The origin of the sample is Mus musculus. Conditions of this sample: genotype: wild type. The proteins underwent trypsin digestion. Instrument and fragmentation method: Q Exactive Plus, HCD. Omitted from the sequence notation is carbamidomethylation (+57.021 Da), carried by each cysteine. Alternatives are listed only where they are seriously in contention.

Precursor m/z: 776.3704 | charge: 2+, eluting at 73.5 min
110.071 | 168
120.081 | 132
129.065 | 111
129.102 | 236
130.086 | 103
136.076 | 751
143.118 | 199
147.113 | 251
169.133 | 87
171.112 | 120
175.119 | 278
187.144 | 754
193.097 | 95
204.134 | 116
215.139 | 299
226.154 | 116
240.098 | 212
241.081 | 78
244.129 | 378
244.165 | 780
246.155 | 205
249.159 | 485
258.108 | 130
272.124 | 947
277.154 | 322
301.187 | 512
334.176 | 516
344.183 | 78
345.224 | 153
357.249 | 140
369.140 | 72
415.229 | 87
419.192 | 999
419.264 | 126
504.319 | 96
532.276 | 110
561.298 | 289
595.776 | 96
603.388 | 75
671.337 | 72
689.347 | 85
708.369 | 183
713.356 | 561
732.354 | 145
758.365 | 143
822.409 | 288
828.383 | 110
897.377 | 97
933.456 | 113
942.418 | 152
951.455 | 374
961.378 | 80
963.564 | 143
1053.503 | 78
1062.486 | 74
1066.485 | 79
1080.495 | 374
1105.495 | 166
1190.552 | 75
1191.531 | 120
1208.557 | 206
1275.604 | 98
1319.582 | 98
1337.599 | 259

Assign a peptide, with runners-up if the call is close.
TLEQQ[+0.9840]ENFSEVAR (0.99)

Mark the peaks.
175.12	y1
246.16	y2
345.22	y3
561.30	y5
708.37	y6
822.41	y7
951.46	y8
1080.50	y9
1208.56	y10
1337.60	y11
215.14	b2
344.18	b3
1062.49	y9-18
1190.55	y10-18
1191.53	y10-17
595.78	y10-18(2+)
1319.58	y11-18
187.14	a2
120.08	imm. F

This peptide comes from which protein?
Ankyrin-2 (Ank2, Q8C8R3), residues 1324 to 1336.

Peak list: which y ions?
y1, y2, y3, y5, y6, y7, y8, y9, y10 and y11.

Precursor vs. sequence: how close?
That is an error of +3.2 ppm, since the calculated m/z is 776.3679.